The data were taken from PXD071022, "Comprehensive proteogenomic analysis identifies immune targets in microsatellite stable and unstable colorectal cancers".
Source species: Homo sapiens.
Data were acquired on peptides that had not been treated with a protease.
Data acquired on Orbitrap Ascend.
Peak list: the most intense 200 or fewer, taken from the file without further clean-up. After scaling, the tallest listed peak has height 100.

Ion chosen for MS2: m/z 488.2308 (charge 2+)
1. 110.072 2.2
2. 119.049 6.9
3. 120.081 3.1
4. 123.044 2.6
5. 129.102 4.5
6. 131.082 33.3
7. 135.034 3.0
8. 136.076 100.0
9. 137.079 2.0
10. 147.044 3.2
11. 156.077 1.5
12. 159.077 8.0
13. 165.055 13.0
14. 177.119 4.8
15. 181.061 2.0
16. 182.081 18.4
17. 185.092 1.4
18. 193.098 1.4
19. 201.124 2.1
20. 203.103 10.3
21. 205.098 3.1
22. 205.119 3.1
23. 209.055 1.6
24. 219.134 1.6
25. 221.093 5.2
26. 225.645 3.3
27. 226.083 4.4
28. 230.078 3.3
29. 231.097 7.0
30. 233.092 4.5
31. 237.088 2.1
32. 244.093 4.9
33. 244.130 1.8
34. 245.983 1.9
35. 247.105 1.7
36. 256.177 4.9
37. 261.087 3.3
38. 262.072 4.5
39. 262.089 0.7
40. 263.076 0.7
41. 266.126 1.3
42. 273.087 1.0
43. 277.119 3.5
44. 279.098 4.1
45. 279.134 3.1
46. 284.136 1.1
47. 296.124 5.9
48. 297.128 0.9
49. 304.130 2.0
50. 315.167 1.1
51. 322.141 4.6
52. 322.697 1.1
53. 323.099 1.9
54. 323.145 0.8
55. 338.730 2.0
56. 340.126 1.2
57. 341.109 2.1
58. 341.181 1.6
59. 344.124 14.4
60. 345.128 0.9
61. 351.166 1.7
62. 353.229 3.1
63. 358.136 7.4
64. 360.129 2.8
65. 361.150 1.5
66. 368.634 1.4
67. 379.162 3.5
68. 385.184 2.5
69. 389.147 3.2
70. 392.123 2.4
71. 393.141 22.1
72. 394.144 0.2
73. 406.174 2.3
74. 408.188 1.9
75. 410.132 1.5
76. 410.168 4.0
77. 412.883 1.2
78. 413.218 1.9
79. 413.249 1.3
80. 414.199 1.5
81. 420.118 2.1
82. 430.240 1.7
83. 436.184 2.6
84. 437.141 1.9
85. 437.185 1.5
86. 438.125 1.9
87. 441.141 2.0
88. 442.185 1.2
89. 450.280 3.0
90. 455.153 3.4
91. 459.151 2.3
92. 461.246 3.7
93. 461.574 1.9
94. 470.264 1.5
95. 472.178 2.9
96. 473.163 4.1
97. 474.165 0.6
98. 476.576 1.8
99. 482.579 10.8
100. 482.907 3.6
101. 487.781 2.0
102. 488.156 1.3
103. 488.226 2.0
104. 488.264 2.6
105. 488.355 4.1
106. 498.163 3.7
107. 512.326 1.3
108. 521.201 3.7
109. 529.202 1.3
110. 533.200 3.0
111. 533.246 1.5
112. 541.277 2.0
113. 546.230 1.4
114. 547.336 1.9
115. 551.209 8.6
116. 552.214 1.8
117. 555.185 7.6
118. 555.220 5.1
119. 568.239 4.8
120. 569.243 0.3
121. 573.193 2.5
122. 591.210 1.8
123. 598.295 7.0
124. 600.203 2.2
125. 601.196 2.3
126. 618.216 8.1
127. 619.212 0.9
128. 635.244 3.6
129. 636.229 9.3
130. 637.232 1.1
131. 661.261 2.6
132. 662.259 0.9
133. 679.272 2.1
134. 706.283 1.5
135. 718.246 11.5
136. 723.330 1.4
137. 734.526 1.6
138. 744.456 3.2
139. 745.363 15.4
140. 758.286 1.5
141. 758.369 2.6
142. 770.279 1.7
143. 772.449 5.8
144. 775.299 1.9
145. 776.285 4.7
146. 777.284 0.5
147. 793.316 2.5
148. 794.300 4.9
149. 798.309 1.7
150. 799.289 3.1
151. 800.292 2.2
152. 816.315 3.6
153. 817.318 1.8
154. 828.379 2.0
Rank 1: TEFGGVTQH
Confidence in the match: 90%
Runners-up: none
Modifications: none | Molecular formula: C42H62N12O15 | Calculated mass: 974.4458 Da | Mass error: +1.3 ppm | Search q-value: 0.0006 | Source protein: Separin (ESPL1, Q14674) | Residues: 1062-1070 | Organism: Homo sapiens | Order not fixed by the main ion series: T1-E2, G5-V6
Explained peaks:
Imm-H	110.072
Imm-F	120.081
y1	156.077
a2	203.103
b2	231.097
y2-H2O	266.126
y2	284.136
y3	385.184
y5	541.277
y6	598.295
y7	745.363
Likely interfering peptide: SAYGGDQNY [z=2] - b2 159.077, y1 182.081, y2 296.124, b3 322.141, b4 379.162, b5 436.184, b6 551.209, b7 679.272, b8 793.316, y7 816.315